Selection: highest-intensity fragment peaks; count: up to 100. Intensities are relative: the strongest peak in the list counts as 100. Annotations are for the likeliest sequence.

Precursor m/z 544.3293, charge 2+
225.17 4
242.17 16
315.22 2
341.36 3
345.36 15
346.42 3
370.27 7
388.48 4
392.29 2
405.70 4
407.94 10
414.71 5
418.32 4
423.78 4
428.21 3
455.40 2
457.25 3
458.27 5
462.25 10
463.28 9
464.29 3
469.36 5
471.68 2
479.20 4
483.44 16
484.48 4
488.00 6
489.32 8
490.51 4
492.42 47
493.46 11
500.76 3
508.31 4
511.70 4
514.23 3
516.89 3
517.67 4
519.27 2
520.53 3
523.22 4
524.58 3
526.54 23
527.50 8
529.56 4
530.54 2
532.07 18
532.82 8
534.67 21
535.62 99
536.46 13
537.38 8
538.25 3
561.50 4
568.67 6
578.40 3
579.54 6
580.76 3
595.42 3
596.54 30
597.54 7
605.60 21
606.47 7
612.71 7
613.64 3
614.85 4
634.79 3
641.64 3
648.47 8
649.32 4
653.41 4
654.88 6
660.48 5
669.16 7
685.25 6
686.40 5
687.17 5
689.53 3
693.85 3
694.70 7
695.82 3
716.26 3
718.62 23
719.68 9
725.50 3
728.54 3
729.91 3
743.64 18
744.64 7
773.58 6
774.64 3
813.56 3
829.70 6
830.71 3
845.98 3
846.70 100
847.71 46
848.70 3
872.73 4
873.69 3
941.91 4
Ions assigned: {"y3+ +PTK": 345.36, "y4+ +F": 492.42, "y5+ +I": 605.60, "y6+ +I": 718.62, "y7+ +Q": 846.70, "b2+ +LQ": 242.17, "b3+ +Q": 370.27, "b4+ +I": 483.44, "b5+ +I": 596.54, "b6+ +F": 743.64, "b5-NH3+": 579.54, "parent-H2O++": 535.62, "b4+ iso1": 484.48, "y4+ iso1": 493.46, "b5+ iso1": 597.54, "y5+ iso1": 606.47, "y6+ iso1": 719.68, "b6+ iso1": 744.64, "y7+ iso1": 847.71}
Putative peptide: LQQIIFPTK [near certain]
PTMs: none | Formula: C52H86N12O13 | Calculated mass: 1086.6437 Da | Precursor mass error: +0.3 ppm | Cleavages seen: 5 of 8 | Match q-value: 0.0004 | Protein's organism: Selaginella moellendorffii | Stretches of unproven order: L1-Q2, P7-K9

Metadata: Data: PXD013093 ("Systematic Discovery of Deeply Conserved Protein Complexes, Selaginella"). The sample under study is from Selaginella moellendorffii. Conditions of this sample: run type: fraction series; material: green tissue; extract: native protein extract, size exclusion chromatography; fraction: SEC fraction 06. Peptides were generated by digestion with trypsin. The instrument used was Orbitrap Fusion Lumos. MS2 resolution: low (0.5 m/z tolerance).